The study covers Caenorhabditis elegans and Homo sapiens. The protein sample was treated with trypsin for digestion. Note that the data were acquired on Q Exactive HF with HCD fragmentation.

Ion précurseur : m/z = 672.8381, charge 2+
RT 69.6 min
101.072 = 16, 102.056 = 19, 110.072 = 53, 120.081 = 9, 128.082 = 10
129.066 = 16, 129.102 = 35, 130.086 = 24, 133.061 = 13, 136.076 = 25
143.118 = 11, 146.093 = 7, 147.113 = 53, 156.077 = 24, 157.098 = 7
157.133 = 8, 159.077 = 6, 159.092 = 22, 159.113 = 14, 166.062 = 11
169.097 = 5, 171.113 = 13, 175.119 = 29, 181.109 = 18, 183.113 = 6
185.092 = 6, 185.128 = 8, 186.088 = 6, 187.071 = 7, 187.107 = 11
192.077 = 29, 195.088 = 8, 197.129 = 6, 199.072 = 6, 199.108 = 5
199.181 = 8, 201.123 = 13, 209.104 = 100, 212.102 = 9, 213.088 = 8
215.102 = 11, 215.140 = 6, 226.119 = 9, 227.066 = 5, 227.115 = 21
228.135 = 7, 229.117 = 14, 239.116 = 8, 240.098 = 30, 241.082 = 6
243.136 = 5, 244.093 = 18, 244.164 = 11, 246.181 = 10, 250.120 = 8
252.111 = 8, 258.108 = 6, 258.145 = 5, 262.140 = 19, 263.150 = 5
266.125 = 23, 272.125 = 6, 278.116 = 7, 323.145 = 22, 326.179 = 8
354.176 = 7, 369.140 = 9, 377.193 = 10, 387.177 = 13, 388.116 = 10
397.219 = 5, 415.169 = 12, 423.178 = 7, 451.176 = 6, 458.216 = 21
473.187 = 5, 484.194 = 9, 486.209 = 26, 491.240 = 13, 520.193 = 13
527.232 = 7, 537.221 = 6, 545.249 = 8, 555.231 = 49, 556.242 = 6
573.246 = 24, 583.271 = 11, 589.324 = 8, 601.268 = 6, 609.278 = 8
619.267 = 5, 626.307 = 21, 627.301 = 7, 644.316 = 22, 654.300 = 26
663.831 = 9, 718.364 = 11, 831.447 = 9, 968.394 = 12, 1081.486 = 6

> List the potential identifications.
QQEQLEDDLVK (98%)

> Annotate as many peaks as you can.
y1 147.113
y2 246.181
y5 589.324
y6 718.364
y7 831.447
y1-18 129.102
y1-17 130.086
b2-18 239.116
b2-17 240.098
b3-17 369.140
b8-18 968.394
b9-18 1081.486
a1 101.072
p-18(2+) 663.831
immonium E 102.056

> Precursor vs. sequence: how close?
The error is +3.5 ppm, given a calculated m/z of 672.8357.

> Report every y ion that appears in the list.
y1, y2, y5, y6 and y7.

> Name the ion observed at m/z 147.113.
mz=147.113; ion=y1; description=the last residue (K), charge 1+